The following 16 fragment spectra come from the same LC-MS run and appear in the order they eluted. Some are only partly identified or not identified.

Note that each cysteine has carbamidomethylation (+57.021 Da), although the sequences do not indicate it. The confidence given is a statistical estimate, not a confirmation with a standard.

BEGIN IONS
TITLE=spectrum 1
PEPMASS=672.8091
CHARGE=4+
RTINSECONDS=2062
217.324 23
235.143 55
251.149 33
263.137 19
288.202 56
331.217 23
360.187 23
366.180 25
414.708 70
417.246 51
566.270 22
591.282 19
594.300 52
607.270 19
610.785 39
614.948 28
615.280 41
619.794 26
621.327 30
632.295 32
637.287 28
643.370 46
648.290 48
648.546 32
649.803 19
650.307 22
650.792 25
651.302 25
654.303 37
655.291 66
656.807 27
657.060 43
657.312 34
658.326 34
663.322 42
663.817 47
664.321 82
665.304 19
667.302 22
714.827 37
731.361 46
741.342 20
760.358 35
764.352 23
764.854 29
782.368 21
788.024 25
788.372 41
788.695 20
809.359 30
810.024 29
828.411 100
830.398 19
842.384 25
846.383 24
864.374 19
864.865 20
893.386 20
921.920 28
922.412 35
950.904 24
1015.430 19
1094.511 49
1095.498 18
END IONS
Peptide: VYM[+15.9949]GHGGKPW[+31.9898]VSDFNHPHYQAGR (very low, 35%)
Marked peaks:
828.411,y7
414.708,y7++
235.143,a2
594.300,y5
731.361,y6
657.060,p-CH4SO++++ M+1
615.280,y15+++ M+1
714.827,y12++
654.303,b7-CH4SO
922.412,b16-NH3++
760.358,y20+++
657.312,p-CH4SO++++ M+2
809.359,y21+++
764.854,y13++ M+1
921.920,y15++
614.948,y15+++
656.807,p-CH4SO++++
366.180,y6++
846.383,b8
764.352,y13++
741.342,y19+++
864.865,y14-NH3++
864.374,y14-H2O++
263.137,b2
665.304,b12-H2O++

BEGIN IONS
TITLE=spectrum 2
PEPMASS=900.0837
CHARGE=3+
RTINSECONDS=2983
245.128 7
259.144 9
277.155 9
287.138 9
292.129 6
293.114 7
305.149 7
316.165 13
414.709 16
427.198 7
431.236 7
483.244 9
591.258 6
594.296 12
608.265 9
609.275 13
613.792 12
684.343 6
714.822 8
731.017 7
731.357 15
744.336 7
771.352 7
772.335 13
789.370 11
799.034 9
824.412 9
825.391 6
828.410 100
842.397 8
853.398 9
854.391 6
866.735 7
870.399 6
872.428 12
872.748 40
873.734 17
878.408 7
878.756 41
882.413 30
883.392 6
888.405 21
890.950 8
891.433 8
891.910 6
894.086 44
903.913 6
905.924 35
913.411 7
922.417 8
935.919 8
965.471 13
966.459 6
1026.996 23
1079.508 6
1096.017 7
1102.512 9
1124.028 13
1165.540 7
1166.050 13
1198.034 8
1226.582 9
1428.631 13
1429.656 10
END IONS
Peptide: [+42.0106]-VYM[+15.9949]GHGGKPWVSDFNHPHYQAGR (medium, 80%)
Marked peaks:
828.410,y7
894.086,p-H2O+++
878.756,p-CH4SO+++
905.924,y15++
1026.996,y18++
888.405,b8
414.709,y7++
731.357,y6
1428.631,y12
965.471,y8
1124.028,y20++
594.296,y5
613.792,y10++
277.155,a2
483.244,y8++
1226.582,y10
287.138,b2-H2O
935.919,b16++
714.822,y12++
305.149,b2
431.236,y4
1079.508,y9
292.129,YQ internal
870.399,b8-H2O

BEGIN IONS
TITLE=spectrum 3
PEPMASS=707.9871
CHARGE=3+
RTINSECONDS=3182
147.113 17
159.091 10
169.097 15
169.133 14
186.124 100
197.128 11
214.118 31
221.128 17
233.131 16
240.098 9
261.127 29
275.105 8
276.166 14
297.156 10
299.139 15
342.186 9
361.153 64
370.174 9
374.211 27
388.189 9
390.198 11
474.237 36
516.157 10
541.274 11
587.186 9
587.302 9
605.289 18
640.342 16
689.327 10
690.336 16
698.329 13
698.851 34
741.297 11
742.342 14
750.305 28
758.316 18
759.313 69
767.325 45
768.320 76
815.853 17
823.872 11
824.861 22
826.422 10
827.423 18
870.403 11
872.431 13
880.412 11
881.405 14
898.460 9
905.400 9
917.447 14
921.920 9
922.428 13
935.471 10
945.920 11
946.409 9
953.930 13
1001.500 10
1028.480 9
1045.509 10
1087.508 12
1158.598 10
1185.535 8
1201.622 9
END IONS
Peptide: NVM[+15.9949]LLPVGSADDGAHSQNEK with an aluminium ion in place of three protons (+23.958 Da); the site is not settled (low, 40%)
Marked peaks:
186.124,a2
768.320,y15++
759.313,y15-H2O++
361.153,b3
474.237,b4
214.118,b2
261.127,M[+15.9949]L internal
374.211,M[+15.9949]LL internal
824.861,y16++
605.289,y5
147.113,y1
815.853,y16-H2O++
233.131,M[+15.9949]L-CO internal
169.133,PV-CO internal
881.405,y17++
742.342,y6
197.128,PV internal
945.920,y18-H2O++
870.403,y8
390.198,y3
297.156,b3-CH4SO
946.409,y18-NH3++

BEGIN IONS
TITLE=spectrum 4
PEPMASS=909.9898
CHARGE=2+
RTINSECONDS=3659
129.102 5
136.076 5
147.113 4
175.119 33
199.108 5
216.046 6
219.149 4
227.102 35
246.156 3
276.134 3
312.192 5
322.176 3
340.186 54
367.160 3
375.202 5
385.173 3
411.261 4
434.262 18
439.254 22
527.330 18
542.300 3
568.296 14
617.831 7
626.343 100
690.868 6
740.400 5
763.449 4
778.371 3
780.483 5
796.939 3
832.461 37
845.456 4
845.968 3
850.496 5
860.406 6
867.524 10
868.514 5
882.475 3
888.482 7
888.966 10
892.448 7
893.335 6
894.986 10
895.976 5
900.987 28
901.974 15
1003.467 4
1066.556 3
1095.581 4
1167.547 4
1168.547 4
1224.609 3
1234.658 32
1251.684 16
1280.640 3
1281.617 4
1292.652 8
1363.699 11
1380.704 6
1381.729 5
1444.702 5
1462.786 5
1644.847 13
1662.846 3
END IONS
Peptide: [+26.0157]-EALVEPASESPRPALAR (fairly high, 90%)
Calculated mass: 1817.9636 Da | Backbone bonds with an ion: 11 of 16 | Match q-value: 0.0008 | Species: Mus musculus | Order not shown by the fragments: P6-A7, S8-E9, P11-R12, P13-L15
Marked peaks:
626.343,y12++
340.186,b3
832.461,y16++
227.102,b2
175.119,y1
1234.658,y12-NH3
900.987,p-H2O++
439.254,b4
434.262,y8++
527.330,y5
1251.684,y12
568.296,b5
1644.847,b16
1363.699,y13-NH3
867.524,y8
1292.652,b12
617.831,y12-NH3++
690.868,y13++
740.400,y14++
780.483,y7
312.192,a3
199.108,a2
850.496,y8-NH3
763.449,y7-NH3
411.261,a4
542.300,y10++
322.176,b3-H2O
796.939,y15++
246.156,y2
1066.556,y10-NH3
385.173,EPAS internal

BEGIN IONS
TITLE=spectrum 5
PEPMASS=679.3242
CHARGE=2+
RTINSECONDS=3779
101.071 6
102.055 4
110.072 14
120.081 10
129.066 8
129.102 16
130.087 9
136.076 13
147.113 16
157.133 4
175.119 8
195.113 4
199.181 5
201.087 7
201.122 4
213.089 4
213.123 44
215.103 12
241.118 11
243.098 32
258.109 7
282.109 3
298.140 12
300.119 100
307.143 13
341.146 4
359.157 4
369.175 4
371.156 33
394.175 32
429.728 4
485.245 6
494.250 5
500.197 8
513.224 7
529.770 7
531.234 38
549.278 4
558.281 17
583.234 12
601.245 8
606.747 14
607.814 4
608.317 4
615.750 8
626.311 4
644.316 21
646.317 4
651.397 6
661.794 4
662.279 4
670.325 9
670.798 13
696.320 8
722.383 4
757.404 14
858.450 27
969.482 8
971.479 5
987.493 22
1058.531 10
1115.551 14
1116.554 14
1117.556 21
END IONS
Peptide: [+27.9949]-DVGAETLLHSCK (fairly high, 90%)
Chemical formula: C56H92N16O21S | Calculated mass: 1356.6344 Da | Backbone bonds with an ion: 11 of 11 | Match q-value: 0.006 | Species: Mus musculus | Order not shown by the fragments: none
Marked peaks:
300.119,b3
531.234,y4
371.156,b4
243.098,b2
394.175,y3
858.450,y7
987.493,y8
644.316,y5
558.281,y10++
147.113,y1
129.102,y1-H2O
110.072,imm(H)
757.404,y6
1116.554,y10 M+1
1115.551,y10
307.143,y2
583.234,b6-H2O
215.103,a2
1058.531,y9
670.325,p-H2O++
130.087,y1-NH3
500.197,b5
696.320,b7-H2O
969.482,y8-H2O
129.066,GA internal
601.245,b6
513.224,y4-H2O
258.109,GAE internal
201.087,AE internal
529.770,y9++
101.071,GA-CO internal
485.245,y8-H2O++
494.250,y8++
429.728,y7++
549.278,y10-H2O++
102.055,imm(E)
608.317,y11++ M+1
607.814,y11++
626.311,y5-H2O
359.157,GAET internal
282.109,b3-H2O

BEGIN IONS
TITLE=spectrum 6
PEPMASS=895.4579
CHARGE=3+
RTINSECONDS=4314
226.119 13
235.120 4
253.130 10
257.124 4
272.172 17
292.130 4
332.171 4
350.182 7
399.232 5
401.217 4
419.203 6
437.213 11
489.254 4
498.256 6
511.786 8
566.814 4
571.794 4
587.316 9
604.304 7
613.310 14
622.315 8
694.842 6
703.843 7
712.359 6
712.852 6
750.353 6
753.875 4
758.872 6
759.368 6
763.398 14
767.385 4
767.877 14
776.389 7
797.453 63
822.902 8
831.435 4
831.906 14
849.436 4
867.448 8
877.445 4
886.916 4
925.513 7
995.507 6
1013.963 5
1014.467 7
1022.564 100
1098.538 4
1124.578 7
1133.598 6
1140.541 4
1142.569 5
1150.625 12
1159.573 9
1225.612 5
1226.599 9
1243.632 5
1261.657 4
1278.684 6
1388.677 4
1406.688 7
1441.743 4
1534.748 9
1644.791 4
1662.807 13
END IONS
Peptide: [+42.0106]-LGHSPPHVQFTYQQPQPLSVEPR (medium, 75%)
Marked peaks:
1022.564,y9
797.453,y7
272.172,y2
831.906,b14++
767.877,b13++
613.310,b6-H2O
1662.807,b14
226.119,QP internal
1150.625,y10
437.213,b4
1226.599,b11-NH3
1534.748,b13
587.316,y5
511.786,y9++
867.448,b8
822.902,b14-H2O++
622.315,b11++
703.843,b12++
350.182,b3
1124.578,y19++
1406.688,b12
925.513,y8
694.842,b12-H2O++
1133.598,y10-NH3
759.368,b13-NH3++
1278.684,y11
498.256,b9++
995.507,b9
758.872,b13-H2O++
419.203,b4-H2O
1225.612,b11-H2O
1243.632,b11
1142.569,b10
399.232,y7++
235.120,PH internal
1261.657,y11-NH3
571.794,b10++
292.130,YQ internal
489.254,b9-H2O++
1388.677,b12-H2O
257.124,QQ internal
849.436,b8-H2O
1441.743,y12
1644.791,b14-H2O
401.217,y3
332.171,b3-H2O
566.814,y10-H2O++

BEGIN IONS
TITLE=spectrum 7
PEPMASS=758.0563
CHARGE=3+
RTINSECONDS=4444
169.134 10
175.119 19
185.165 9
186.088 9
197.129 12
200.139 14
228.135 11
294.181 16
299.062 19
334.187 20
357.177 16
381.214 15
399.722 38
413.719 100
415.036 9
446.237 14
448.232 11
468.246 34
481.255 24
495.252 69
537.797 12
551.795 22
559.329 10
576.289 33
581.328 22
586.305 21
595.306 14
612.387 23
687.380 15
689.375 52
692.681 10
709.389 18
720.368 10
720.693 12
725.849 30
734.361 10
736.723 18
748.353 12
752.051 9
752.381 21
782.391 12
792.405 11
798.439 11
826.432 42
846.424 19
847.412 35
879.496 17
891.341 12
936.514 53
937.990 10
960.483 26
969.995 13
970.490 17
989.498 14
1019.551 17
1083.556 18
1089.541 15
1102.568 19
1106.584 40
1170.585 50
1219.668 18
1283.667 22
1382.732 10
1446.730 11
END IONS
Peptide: [+26.0157]-LGHNQLHYLSM[+15.9949]GGLQISSFK (medium, 80%)
Marked peaks:
413.719,b7++
495.252,b8++
936.514,y9
689.375,b6
1170.585,y11
826.432,b7
1106.584,y11-CH4SO
468.246,y4
576.289,b5
725.849,b13++
551.795,b9++
581.328,y5
1283.667,y12
586.305,b10-H2O++
752.381,p-NH3+++
334.187,b3
846.424,b15++
709.389,y6
736.723,p-CH4SO+++
1219.668,y12-CH4SO
1083.556,y10
879.496,y8
970.490,y17++ M+1
1019.551,y10-CH4SO
294.181,y2
381.214,y3
989.498,b8
595.306,b10++
969.995,y17++
782.391,b14++
197.129,b2
1446.730,y13
448.232,b4
228.135,GGL internal
798.439,a7
792.405,y14++
169.134,a2
937.990,y17-CH4SO++
692.681,y18+++
1382.732,y13-CH4SO
752.051,p-H2O+++

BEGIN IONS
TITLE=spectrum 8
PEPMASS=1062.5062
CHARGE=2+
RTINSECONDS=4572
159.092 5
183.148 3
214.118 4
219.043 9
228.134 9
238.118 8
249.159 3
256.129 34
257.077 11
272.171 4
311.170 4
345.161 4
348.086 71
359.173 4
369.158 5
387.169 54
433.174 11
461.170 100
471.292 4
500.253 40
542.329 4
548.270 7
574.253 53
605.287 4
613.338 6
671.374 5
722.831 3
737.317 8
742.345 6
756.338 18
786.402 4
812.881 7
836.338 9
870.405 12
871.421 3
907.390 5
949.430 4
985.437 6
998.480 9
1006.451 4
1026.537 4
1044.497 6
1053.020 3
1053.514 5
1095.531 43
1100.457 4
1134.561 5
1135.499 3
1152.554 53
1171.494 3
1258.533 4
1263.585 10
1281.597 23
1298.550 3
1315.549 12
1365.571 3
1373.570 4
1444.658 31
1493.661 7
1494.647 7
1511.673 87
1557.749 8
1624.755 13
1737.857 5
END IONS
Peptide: [+42.0106]-NVMLLPVGSADDGAHSQNEK (fairly high, 85%)
Chemical formula: C88H142N26O33S | Calculated mass: 2122.9953 Da | Backbone bonds with an ion: 12 of 19 | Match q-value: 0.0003 | Species: Mus musculus | Order not shown by the fragments: N1-V2, P6-V7, G13-A14, S16-K20
Marked peaks:
1511.673,y15
387.169,b3
500.253,b4
256.129,b2
756.338,y15++
1624.755,y16
1315.549,y13
870.405,y8
228.134,a2
238.118,b2-H2O
1494.647,y15-NH3
1493.661,y15-H2O
812.881,y16++
613.338,b5
742.345,y6
985.437,y9
369.158,b3-H2O
1258.533,y12
359.173,a3
605.287,y5
1100.457,y10
1171.494,y11

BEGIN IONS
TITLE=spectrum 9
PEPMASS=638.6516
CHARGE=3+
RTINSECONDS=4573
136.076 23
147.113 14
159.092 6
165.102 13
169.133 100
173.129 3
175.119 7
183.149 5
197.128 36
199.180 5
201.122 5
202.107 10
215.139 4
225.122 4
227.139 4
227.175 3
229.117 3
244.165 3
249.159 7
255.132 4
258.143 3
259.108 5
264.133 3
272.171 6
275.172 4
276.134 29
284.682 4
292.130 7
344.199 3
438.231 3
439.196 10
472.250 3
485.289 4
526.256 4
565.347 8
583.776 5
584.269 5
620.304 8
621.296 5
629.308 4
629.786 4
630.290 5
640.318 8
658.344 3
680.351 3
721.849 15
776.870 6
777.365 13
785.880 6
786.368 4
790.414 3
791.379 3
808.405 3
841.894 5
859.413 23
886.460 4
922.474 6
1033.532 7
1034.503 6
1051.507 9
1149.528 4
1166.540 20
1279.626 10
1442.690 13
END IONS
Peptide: [+26.0157]-AVFQYIDENQDRYVK (medium, 75%)
Marked peaks:
169.133,a2
197.128,b2
276.134,FQ internal
859.413,y13++
136.076,imm(Y)
1166.540,y9
721.849,y11++
147.113,y1
777.365,y12-NH3++
1442.690,y11
1279.626,y10
439.196,FQY internal
565.347,y4
640.318,y10++
292.130,QY internal
776.870,y12-H2O++
785.880,y12++
922.474,y7
201.122,ID-CO internal
583.776,y9++
344.199,b3
229.117,ID internal
790.414,y6-H2O
264.133,QY-CO internal

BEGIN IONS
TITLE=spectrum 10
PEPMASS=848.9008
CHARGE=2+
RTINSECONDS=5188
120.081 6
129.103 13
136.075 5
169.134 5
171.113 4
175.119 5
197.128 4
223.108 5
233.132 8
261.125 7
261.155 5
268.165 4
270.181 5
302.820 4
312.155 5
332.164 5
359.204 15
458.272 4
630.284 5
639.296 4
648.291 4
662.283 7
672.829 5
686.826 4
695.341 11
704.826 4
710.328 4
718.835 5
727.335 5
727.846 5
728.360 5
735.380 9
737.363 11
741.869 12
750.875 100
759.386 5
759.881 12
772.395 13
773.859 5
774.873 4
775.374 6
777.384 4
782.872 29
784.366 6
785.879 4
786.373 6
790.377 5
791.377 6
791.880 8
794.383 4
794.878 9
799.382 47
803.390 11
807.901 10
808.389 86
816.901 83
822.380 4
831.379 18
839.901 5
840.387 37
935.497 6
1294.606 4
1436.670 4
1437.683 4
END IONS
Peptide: no reliable match

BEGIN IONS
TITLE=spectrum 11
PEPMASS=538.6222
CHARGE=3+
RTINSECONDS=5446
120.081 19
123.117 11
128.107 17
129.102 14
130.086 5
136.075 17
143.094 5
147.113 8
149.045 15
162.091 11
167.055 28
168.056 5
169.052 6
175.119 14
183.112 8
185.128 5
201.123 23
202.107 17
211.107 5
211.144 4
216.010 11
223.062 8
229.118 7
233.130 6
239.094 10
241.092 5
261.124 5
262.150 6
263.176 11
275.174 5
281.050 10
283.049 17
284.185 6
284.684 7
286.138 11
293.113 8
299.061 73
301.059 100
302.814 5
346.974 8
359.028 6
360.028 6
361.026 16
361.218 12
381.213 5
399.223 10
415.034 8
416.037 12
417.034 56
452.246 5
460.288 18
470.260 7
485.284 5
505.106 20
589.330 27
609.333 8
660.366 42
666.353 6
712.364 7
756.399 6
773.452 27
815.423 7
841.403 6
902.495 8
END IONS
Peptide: [+42.0106]-SVGLANQELAEVVSR (medium, 75%)
Marked peaks:
660.366,y6
773.452,y7
589.330,y5
201.123,a2
460.288,y4
175.119,y1
361.218,y3
286.138,b3
399.223,b4
902.495,y8
470.260,b5
229.118,b2
712.364,b7
262.150,y2
841.403,b8
211.107,b2-H2O
381.213,b4-H2O
452.246,b5-H2O

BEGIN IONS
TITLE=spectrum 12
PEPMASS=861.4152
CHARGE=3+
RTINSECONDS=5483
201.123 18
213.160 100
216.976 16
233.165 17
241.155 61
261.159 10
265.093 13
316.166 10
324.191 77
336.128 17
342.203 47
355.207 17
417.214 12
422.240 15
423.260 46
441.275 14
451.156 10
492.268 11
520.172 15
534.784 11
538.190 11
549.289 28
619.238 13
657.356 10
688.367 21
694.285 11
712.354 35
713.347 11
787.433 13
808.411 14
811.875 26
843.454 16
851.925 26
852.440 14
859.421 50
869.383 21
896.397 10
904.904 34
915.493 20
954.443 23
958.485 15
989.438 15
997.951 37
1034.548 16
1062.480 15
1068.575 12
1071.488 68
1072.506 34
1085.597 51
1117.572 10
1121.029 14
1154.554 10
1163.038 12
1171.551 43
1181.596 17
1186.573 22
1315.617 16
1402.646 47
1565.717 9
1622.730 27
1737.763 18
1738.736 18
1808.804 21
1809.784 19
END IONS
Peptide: [+42.0106]-VVTVFSVADGYSENNVFYGHHAK (medium, 80%)
Marked peaks:
213.160,a2
324.191,b3-H2O
1071.488,y19++
241.155,b2
859.421,y7
342.203,b3
1402.646,y12
423.260,b4-H2O
1171.551,y21++
997.951,y18++
712.354,y6
904.904,y16++
549.289,y5
1622.730,y14
811.875,y14++
954.443,y17++
1186.573,y10
1808.804,y16
869.383,y15++
1737.763,y15
201.123,y2-NH3
355.207,y3
1315.617,y11
989.438,y18-NH3++
958.485,y8
1062.480,y19-H2O++
441.275,b4
1121.029,y20++
1163.038,y21-NH3++
492.268,y4
896.397,y16-NH3++
657.356,b6-H2O
1565.717,y13

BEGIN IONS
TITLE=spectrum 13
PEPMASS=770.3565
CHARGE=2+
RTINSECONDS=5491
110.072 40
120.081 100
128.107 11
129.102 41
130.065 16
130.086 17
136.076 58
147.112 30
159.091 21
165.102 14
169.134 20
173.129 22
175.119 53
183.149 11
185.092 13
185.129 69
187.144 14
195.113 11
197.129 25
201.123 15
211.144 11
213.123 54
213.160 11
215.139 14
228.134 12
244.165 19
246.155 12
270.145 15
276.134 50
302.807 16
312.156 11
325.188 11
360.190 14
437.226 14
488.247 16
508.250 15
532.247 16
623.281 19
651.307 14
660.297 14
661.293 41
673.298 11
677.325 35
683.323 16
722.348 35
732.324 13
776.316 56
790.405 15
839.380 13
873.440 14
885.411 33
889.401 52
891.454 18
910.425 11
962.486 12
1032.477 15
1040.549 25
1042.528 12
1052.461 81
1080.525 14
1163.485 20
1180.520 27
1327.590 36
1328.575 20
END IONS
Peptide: [+42.0106]-AVFQYIDENQDR (fairly high, 85%)
Chemical formula: C67H98N18O24 | Calculated mass: 1538.7001 Da | Backbone bonds with an ion: 8 of 11 | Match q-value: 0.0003 | Species: Mus musculus | Order not shown by the fragments: A1-V2, N9-D11
Marked peaks:
120.081,imm(F)
1052.461,y8
185.129,a2
136.076,imm(Y)
776.316,y6
213.123,b2
175.119,y1
889.401,y7
276.134,FQ internal
661.293,y5
1327.590,y10
1180.520,y9
1163.485,y9-NH3
532.247,y4
488.247,b4
360.190,b3
651.307,b5
195.113,b2-H2O

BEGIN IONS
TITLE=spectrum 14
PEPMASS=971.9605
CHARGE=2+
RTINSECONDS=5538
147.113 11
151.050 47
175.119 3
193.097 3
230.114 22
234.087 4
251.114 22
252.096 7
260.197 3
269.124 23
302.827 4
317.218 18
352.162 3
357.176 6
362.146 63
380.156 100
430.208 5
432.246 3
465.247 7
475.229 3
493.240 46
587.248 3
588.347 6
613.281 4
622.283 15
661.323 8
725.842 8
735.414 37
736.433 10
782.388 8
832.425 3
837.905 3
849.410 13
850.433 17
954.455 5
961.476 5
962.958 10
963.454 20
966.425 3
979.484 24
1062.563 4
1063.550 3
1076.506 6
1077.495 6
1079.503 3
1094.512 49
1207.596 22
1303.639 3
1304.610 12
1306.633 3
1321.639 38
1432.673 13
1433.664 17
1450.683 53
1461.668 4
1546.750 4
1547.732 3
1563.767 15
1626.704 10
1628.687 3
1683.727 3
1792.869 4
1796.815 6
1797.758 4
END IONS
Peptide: unidentified

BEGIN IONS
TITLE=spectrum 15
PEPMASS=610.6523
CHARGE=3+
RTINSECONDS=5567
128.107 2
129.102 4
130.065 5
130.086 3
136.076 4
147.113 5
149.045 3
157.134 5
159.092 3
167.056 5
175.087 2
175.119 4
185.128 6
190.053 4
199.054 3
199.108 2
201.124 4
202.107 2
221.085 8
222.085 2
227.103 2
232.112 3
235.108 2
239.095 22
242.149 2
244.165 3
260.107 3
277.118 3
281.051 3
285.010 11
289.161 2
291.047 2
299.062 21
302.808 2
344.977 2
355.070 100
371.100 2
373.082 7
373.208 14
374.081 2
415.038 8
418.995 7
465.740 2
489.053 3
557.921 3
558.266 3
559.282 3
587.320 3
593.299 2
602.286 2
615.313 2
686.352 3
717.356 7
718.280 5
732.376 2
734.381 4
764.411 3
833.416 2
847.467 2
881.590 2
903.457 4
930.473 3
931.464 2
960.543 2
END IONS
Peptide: LAEW[+15.9949]VAIQSVSAWPEK (very low, 35%)
Marked peaks:
373.208,y3
717.356,y6
185.128,b2
147.113,y1
157.134,a2
129.102,y1-H2O
903.457,y8
686.352,b6
159.092,imm(W)
130.086,y1-NH3
559.282,y4
587.320,a5
615.313,b5

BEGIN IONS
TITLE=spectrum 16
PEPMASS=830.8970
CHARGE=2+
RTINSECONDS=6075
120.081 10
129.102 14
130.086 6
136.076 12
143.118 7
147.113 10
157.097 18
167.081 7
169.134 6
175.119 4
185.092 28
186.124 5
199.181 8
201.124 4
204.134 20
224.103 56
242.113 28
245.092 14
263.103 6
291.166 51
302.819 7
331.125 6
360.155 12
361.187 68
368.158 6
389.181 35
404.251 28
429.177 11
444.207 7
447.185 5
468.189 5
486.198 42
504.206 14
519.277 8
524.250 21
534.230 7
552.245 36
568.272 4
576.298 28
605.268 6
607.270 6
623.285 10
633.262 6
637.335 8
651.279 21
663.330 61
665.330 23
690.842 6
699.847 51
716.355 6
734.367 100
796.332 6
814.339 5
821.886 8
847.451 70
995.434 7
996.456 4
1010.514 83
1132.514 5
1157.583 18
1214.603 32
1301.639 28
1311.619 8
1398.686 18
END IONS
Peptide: [+27.9949]-YAPSGFYIASGDISGK (fairly high, 85%)
Chemical formula: C76H109N17O25 | Calculated mass: 1659.7781 Da | Backbone bonds with an ion: 14 of 15 | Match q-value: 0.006 | Species: Mus musculus | Order not shown by the fragments: Y1-A2
Marked peaks:
734.367,y8
1010.514,y10
847.451,y9
663.330,y7
224.103,PSG-H2O internal
291.166,y3
699.847,y14++
486.198,b5-H2O
552.245,PSGFY internal
389.181,PSGF internal
1214.603,y12
576.298,y6
1301.639,y13
185.092,PS internal
404.251,y4
242.113,PSG internal
665.330,PSGFYI internal
651.279,b6
204.134,y2
1157.583,y11
157.097,PS-CO internal
1398.686,y14
129.102,y1-H2O
245.092,b2-H2O
504.206,b5
360.155,b3
136.076,imm(Y)
429.177,b4-H2O
147.113,y1
120.081,imm(F)
623.285,a6
821.886,p-H2O++
519.277,y5
167.081,PS-H2O internal
633.262,b6-H2O
368.158,GFY internal
796.332,b7-H2O
331.125,ASGD internal
263.103,b2
690.842,y14-H2O++
130.086,y1-NH3
716.355,y8-H2O
814.339,b7
186.124,y2-H2O
447.185,b4
201.124,IS internal

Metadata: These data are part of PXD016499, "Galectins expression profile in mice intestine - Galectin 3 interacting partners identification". Taxonomy: Mus musculus. Sample conditions: strain: C57BL/6; material: jejunum enterocytes. Digestion enzyme: trypsin. Fragmentation mode: HCD.